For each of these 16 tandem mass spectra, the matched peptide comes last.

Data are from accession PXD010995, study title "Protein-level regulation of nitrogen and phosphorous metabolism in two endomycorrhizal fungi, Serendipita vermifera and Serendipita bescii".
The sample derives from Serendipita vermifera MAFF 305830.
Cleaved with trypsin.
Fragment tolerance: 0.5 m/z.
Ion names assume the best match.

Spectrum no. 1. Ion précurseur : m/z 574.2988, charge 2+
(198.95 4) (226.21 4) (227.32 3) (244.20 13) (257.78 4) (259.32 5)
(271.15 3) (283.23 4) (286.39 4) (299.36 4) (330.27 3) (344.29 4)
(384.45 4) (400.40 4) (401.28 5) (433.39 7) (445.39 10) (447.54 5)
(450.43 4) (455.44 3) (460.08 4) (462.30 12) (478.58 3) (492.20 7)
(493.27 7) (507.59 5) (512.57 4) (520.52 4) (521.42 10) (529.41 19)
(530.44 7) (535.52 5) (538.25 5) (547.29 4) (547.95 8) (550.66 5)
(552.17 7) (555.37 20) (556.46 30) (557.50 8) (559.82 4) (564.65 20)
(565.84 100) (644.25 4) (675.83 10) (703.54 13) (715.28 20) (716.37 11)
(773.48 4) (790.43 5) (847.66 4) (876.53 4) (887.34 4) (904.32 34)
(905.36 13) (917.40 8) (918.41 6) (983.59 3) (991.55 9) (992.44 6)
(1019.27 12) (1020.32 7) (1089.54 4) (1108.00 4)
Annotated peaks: 244.20 y2 | 445.39 y5 | 644.25 y8 | 715.28 y9 | 991.55 y11 | 433.39 b3 | 703.54 b7 | 790.43 b8 | 847.66 b9 | 904.32 b10 | 226.21 y2-H2O | 283.23 y3-H2O | 555.37 y7-H2O | 556.46 y7-NH3 | 773.48 b8-NH3 | 983.59 b11-H2O | 547.29 a5 | 876.53 a10 | 557.50 y7-NH3 isotope | 716.37 y9 isotope | 905.36 b10 isotope | 992.44 y11 isotope
Matches:
- RFEAAGASGGPK (confident)
Monoisotopic mass: 1146.5782 Da
Precursor error: +4.2 ppm
Bonds covered: 7 of 11
Species: Serendipita vermifera

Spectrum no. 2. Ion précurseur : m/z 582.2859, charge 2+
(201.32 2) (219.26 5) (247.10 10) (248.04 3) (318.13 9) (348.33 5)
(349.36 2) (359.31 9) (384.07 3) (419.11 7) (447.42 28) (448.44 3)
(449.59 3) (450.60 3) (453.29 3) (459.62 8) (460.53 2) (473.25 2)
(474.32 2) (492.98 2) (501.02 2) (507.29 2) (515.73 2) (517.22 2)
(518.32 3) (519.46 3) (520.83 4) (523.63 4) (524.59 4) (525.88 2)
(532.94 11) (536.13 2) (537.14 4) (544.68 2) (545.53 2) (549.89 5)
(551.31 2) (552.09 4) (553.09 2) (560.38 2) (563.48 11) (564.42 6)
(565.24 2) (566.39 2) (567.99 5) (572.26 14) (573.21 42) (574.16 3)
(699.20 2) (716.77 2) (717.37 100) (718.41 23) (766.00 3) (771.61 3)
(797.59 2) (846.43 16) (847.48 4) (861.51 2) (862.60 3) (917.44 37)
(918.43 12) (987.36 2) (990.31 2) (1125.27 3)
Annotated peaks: 717.37 y6 | 359.31 y6 2+ | 846.43 y7 | 917.44 y8 | 532.94 y9 2+ | 247.10 b2 | 318.13 b3 | 447.42 b4 | 861.51 b8 | 219.26 a2 | 573.21 parent-H2O 2+ | 448.44 b4 isotope | 718.41 y6 isotope | 847.48 y7 isotope | 918.43 y8 isotope
Matches:
- VFAEPTSEQR (confident)
Monoisotopic mass: 1162.5619 Da
Precursor error: -4.0 ppm
Bonds covered: 5 of 9
Species: Serendipita vermifera

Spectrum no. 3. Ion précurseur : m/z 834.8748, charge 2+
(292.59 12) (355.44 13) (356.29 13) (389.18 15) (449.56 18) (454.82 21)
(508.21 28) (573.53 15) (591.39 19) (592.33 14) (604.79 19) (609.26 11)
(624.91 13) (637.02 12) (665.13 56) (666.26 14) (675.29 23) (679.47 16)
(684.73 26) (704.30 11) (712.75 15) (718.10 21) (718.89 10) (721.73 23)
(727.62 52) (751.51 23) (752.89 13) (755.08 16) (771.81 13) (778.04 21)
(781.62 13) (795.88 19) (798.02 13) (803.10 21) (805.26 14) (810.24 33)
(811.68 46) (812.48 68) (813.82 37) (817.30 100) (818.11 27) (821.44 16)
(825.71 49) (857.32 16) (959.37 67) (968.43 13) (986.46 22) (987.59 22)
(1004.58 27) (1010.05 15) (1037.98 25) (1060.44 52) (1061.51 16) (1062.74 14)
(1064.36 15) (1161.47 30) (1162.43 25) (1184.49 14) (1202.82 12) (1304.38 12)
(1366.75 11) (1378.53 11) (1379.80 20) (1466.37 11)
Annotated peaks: 665.13 y7 | 812.48 y8 | 959.37 y9 | 1060.44 y10 | 1161.47 y11 | 508.21 b5 | 609.26 b6 | 857.32 b8 | 1004.58 b9 | 1378.53 b13 | 986.46 b9-H2O | 825.71 parent-H2O 2+ | 666.26 y7 isotope | 1061.51 y10 isotope | 1162.43 y11 isotope
Matches:
- TDSGFTTFFSETGSGK (fairly confident)
Monoisotopic mass: 1667.7315 Da
Precursor error: +2.1 ppm
Bonds covered: 6 of 15
Species: Serendipita vermifera

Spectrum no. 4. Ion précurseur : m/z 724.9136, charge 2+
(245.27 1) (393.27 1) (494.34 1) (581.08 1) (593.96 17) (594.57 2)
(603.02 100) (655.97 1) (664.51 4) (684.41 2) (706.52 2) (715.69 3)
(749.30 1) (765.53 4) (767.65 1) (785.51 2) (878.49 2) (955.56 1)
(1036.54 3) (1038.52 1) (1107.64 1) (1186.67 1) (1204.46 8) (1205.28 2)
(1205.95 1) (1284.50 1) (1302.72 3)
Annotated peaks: 393.27 y3 | 494.34 y4 | 664.51 y6 | 765.53 y7 | 878.49 y8 | 1036.54 y10 | 1204.46 y12 | 603.02 y12 2+ | 684.41 b7 | 785.51 b8 | 955.56 b10 | 1302.72 b13 | 593.96 y12-H2O 2+ | 715.69 parent-H2O 2+ | 1205.28 y12 isotope
Matches:
- IMPAGTITGLTFVK (confident)
Monoisotopic mass: 1447.8109 Da
Precursor error: +1.2 ppm
Bonds covered: 8 of 13
Species: Serendipita vermifera

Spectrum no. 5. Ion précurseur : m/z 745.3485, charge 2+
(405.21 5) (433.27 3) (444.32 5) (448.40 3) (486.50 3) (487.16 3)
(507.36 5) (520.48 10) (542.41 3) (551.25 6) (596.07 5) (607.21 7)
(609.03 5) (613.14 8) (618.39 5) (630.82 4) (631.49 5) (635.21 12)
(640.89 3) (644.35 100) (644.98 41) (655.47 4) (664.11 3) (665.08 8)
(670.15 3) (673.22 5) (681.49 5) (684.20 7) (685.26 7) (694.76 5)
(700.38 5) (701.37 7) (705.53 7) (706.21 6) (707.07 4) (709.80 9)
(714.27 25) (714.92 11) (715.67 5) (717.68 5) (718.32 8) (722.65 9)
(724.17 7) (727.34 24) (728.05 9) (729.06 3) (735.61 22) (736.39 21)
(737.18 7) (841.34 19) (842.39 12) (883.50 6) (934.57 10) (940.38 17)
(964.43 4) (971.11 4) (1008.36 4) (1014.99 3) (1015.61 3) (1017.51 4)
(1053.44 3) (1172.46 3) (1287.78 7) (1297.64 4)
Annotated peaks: 405.21 y3 | 607.21 y5 | 841.34 y7 | 940.38 y8 | 644.35 y11 2+ | 694.76 y12 2+ | 883.50 b8 | 1172.46 y10-H2O | 718.32 b7-H2O | 842.39 y7 isotope
Matches:
- TTPSYVSFSDTER (confident)
Monoisotopic mass: 1488.6733 Da
Precursor error: +6.2 ppm
Bonds covered: 6 of 12
Species: Serendipita vermifera

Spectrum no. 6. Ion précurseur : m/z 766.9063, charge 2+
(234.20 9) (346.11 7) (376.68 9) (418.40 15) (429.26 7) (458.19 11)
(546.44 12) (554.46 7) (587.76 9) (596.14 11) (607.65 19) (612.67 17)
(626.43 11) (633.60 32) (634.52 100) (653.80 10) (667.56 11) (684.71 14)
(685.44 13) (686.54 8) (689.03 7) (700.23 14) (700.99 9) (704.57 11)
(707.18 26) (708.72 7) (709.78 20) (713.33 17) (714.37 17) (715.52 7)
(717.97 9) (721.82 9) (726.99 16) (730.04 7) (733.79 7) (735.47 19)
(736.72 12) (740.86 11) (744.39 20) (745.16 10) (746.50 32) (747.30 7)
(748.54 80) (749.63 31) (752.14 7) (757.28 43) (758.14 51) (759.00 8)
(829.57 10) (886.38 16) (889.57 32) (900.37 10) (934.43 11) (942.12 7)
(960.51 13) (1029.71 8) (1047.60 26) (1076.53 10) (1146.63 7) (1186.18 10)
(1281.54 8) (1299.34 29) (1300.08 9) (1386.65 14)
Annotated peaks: 234.20 y2 | 418.40 y4 | 546.44 y5 | 633.60 y6 | 704.57 y7 | 889.57 y9 | 960.51 y10 | 1047.60 y11 | 1146.63 y12 | 829.57 b9 | 900.37 b10 | 1386.65 b15 | 1029.71 y11-H2O | 626.43 b7-H2O | 458.19 a5 | 744.39 y8-NH3 or a8 | 758.14 parent-H2O 2+
Matches:
- SIDAVSAQGASQALSK (confident)
Monoisotopic mass: 1531.7842 Da
Precursor error: +9.0 ppm
Bonds covered: 10 of 15
Species: Serendipita vermifera

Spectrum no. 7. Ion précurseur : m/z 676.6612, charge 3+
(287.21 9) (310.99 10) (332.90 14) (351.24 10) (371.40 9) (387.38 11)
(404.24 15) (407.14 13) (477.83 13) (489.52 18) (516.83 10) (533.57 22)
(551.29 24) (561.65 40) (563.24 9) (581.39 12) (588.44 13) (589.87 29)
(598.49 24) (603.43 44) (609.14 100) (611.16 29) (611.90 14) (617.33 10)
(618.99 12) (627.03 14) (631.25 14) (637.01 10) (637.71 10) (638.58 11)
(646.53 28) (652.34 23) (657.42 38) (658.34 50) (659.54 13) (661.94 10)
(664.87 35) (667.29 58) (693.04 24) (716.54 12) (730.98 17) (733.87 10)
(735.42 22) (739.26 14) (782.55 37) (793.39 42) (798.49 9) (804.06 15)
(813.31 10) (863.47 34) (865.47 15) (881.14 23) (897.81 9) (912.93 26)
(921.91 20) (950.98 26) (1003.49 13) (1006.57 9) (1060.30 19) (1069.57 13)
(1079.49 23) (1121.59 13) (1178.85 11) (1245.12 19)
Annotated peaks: 404.24 y3 | 551.29 y4 | 332.90 y5 2+ | 793.39 y6 | 533.57 y9 2+ | 589.87 y10 2+ | 661.94 y12 2+ | 733.87 y14 2+ | 921.91 y17 2+ | 739.26 b15 2+ | 863.47 b17 2+ | 782.55 y15-H2O 2+ | 609.14 b13-H2O 2+ | 804.06 b16-H2O 2+
Matches:
- VSPYDGSGSINSAEIFTQR (confident)
Monoisotopic mass: 2026.9596 Da
Precursor error: +1.1 ppm
Bonds covered: 10 of 18
Species: Serendipita vermifera

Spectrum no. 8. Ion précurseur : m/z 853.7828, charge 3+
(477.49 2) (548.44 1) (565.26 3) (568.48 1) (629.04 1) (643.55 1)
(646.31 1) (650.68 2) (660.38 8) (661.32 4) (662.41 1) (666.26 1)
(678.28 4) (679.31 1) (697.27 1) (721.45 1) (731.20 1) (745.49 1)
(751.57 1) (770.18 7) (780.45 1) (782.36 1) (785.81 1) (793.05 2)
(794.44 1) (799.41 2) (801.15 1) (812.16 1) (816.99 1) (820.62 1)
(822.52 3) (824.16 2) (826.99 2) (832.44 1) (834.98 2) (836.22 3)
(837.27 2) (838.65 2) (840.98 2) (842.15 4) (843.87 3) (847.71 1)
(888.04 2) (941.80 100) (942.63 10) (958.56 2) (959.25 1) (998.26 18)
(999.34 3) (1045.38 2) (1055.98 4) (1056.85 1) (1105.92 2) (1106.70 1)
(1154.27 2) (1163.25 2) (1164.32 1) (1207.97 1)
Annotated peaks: 941.80 y18 2+ | 998.26 y19 2+ | 1055.98 y20 2+ | 565.26 b5 | 678.28 b6 | 660.38 b6-H2O | 679.31 b6 isotope
Matches:
- AYNTDIPITPAAVVRPSTTEEVSK (fairly confident)
Monoisotopic mass: 2558.3228 Da
Precursor error: +1.5 ppm
Bonds covered: 3 of 23
Species: Serendipita vermifera

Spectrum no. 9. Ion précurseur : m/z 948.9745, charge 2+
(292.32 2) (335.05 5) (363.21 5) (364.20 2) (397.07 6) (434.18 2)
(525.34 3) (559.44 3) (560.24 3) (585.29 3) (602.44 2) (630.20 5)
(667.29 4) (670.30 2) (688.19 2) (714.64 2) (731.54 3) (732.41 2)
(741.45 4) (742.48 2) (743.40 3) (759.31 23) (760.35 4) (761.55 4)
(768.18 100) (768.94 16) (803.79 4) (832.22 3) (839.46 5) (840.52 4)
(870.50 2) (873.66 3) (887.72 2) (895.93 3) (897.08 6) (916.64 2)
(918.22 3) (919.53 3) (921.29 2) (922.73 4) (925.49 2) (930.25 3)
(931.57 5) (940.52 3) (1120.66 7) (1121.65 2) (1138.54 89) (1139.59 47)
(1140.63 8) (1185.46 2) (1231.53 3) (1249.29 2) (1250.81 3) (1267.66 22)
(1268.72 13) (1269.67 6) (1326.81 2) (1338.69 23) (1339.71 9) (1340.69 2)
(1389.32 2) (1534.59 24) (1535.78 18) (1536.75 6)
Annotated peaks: 667.29 y7 | 839.46 y9 | 1138.54 y12 | 1267.66 y13 | 1338.69 y14 | 1534.59 y16 | 363.21 b4 | 559.44 b6 | 630.20 b7 | 759.31 b8 | 1120.66 y12-H2O | 741.45 b8-H2O | 335.05 a4 | 768.18 y8 or y16 2+ | 742.48 b8-H2O isotope | 760.35 b8 isotope | 1139.59 y12 isotope | 1268.72 y13 isotope | 1339.71 y14 isotope | 1535.78 y16 isotope
Matches:
- YAGAPVAEPTTATGFASGTK (confident)
Monoisotopic mass: 1895.9265 Da
Precursor error: +4.2 ppm
Bonds covered: 6 of 19
Species: Serendipita vermifera

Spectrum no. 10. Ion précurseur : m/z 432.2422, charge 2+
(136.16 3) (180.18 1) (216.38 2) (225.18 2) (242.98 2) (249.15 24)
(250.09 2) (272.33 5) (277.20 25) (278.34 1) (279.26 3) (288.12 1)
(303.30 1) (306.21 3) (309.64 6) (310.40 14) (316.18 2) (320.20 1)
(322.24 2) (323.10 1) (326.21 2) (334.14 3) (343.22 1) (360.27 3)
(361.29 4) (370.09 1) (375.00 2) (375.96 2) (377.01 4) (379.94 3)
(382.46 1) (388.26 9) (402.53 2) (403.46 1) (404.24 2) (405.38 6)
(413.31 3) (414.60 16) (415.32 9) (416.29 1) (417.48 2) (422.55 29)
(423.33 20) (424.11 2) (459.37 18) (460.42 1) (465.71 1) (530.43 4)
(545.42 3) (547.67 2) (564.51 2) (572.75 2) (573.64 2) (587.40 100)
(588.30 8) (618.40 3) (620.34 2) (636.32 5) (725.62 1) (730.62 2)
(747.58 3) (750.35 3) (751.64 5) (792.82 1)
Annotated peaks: 388.26 y3 | 459.37 y4 | 530.43 y5 | 587.40 y6 | 277.20 b2 | 334.14 b3 | 405.38 b4 | 316.18 b3-H2O | 249.15 a2 | 306.21 a3 | 136.16 imm(Y) | 460.42 y4 isotope | 588.30 y6 isotope
Matches:
- LYGAANVR (fairly confident)
Monoisotopic mass: 862.4661 Da
Precursor error: +4.3 ppm
Bonds covered: 4 of 7
Species: Serendipita vermifera

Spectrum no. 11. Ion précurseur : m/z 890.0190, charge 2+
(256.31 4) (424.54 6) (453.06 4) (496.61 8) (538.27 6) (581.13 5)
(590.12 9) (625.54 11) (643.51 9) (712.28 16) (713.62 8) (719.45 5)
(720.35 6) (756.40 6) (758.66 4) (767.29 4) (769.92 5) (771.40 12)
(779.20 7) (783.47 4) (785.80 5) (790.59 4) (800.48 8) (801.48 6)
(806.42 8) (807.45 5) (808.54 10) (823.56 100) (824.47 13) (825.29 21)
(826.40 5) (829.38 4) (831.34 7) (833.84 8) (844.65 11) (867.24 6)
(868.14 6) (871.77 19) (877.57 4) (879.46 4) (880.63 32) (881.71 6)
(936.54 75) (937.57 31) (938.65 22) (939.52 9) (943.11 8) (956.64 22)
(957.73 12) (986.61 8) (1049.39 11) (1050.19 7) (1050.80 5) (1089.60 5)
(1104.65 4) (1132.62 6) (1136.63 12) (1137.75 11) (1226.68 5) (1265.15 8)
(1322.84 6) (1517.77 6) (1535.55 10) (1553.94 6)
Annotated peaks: 823.56 y9 | 936.54 y10 | 1049.39 y11 | 1136.63 y12 | 643.51 b6 | 956.64 b9 | 806.42 y9-NH3 | 712.28 b7-H2O | 825.29 b8-H2O | 1517.77 b16-H2O | 880.63 parent-H2O 2+ | 807.45 y9-NH3 isotope | 824.47 y9 isotope | 826.40 b8-H2O isotope | 937.57 y10 isotope | 957.73 b9 isotope | 1050.19 y11 isotope | 1137.75 y12 isotope
Matches:
- ILETGESILPVLGAAAPK (fairly confident)
Monoisotopic mass: 1778.0190 Da
Precursor error: +2.5 ppm
Bonds covered: 4 of 17
Species: Serendipita vermifera

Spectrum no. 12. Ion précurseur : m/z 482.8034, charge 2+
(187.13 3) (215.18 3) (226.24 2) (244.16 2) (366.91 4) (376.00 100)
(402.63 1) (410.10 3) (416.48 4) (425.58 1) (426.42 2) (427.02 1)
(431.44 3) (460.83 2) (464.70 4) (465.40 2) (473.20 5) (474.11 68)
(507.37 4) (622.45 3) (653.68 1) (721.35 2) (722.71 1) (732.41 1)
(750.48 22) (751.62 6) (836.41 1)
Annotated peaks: 244.16 y2 | 750.48 y7 | 376.00 y7 2+ | 426.42 y8 2+ | 215.18 b2 | 622.45 b6 | 721.35 b7 | 507.37 b5-H2O | 187.13 a2 | 474.11 parent-H2O 2+ | 751.62 y7 isotope
Matches:
- LTPGRPVPK (confident)
Monoisotopic mass: 963.5866 Da
Precursor error: +5.9 ppm
Bonds covered: 4 of 8
Species: Serendipita vermifera

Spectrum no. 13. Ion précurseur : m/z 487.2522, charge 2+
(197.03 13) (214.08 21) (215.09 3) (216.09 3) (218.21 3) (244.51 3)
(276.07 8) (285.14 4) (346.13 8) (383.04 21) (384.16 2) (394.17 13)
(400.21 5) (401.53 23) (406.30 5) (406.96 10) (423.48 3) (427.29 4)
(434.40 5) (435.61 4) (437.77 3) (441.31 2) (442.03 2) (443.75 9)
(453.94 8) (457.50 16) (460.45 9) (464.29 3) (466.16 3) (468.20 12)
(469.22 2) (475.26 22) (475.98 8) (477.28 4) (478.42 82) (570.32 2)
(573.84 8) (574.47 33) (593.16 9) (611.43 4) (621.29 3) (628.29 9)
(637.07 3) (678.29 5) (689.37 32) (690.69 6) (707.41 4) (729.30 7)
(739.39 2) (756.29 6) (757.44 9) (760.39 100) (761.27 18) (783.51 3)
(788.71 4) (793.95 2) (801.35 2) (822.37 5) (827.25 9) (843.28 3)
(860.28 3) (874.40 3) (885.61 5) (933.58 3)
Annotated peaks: 218.21 y2 | 346.13 y4 | 475.26 y5 | 574.47 y6 | 689.37 y7 | 760.39 y8 | 874.40 y9 | 214.08 b2 | 285.14 b3 | 400.21 b4 | 628.29 b6 | 756.29 b8 | 827.25 b9 | 197.03 b2-NH3 | 383.04 b4-NH3 | 739.39 b8-NH3 | 478.42 parent-H2O 2+ | 384.16 b4-NH3 isotope | 761.27 y8 isotope
Matches:
- VNADVEAGAK (confident)
Monoisotopic mass: 972.4876 Da
Precursor error: +2.3 ppm
Bonds covered: 8 of 9
Species: Serendipita vermifera

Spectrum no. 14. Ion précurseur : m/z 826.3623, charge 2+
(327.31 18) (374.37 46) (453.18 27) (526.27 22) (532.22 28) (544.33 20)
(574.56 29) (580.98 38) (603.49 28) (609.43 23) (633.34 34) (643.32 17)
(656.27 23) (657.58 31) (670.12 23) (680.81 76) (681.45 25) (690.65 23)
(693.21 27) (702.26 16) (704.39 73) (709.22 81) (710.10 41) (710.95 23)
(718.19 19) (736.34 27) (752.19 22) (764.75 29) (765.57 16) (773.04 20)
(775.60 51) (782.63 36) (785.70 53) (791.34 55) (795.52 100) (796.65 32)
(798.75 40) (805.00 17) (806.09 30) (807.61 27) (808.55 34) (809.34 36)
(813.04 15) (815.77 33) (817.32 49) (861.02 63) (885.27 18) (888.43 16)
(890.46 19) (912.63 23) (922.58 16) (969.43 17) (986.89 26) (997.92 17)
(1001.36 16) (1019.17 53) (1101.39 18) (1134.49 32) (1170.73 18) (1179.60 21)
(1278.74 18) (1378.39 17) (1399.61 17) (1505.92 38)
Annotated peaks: 374.37 y3 | 704.39 y6 | 775.60 y7 | 890.46 y8 | 1134.49 y10 | 680.81 y12 2+ | 709.22 y13 2+ | 791.34 y14 2+ | 1179.60 b11 | 1278.74 b12 | 1399.61 y13-H2O | 1001.36 b10-H2O | 633.34 y5 or b6 | 1019.17 b10 or y9 | 817.32 parent-H2O 2+
Matches:
- AYGPEDEDAAC[Carbamidomethyl]VNLK (confident)
Monoisotopic mass: 1650.7196 Da
Precursor error: -5.8 ppm
Bonds covered: 9 of 14
Species: Serendipita vermifera

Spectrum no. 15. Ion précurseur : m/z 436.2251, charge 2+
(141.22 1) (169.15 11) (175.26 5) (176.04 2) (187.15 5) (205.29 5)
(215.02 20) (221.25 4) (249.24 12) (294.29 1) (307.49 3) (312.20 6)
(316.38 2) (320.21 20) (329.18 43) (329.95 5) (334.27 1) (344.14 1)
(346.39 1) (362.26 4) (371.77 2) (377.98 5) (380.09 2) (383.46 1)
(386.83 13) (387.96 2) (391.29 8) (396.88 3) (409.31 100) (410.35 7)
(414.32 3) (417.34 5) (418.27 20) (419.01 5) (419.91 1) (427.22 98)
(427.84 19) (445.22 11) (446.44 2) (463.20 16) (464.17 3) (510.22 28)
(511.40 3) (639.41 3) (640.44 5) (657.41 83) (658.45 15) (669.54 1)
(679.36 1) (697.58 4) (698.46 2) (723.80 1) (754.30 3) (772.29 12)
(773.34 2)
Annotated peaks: 175.26 y1 | 312.20 y2 | 409.31 y3 | 510.22 y4 | 657.41 y5 | 329.18 y5 2+ | 772.29 y6 | 386.83 y6 2+ | 215.02 b2 | 362.26 b3 | 463.20 b4 | 391.29 y3-H2O | 639.41 y5-H2O | 640.44 y5-NH3 | 320.21 y5-H2O 2+ | 754.30 y6-H2O | 445.22 b4-H2O | 187.15 a2 | 427.22 parent-H2O 2+ | 410.35 y3 isotope | 464.17 b4 isotope | 511.40 y4 isotope | 658.45 y5 isotope | 773.34 y6 isotope
Matches:
- VDFTPHR (confident)
Monoisotopic mass: 870.4348 Da
Precursor error: +1.0 ppm
Bonds covered: 6 of 6
Species: Serendipita vermifera

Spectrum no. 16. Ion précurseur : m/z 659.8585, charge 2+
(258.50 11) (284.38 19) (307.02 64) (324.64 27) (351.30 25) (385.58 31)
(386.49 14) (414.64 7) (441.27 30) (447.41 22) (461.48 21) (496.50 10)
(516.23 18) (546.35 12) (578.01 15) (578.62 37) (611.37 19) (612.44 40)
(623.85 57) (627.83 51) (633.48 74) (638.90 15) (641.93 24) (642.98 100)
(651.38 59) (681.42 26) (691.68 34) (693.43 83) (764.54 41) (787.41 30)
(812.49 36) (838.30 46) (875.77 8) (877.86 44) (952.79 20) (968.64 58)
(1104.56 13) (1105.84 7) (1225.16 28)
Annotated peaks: 351.30 y3 | 578.62 y5 | 691.68 y6 | 875.77 y8 | 1104.56 y10 | 968.64 b9 | 447.41 y4-NH3 | 611.37 b6-NH3
Matches:
- TLDNALLNLGM[Oxidation]K (fairly confident)
Monoisotopic mass: 1317.6962 Da
Precursor error: +4.7 ppm
Bonds covered: 5 of 11
Species: Serendipita vermifera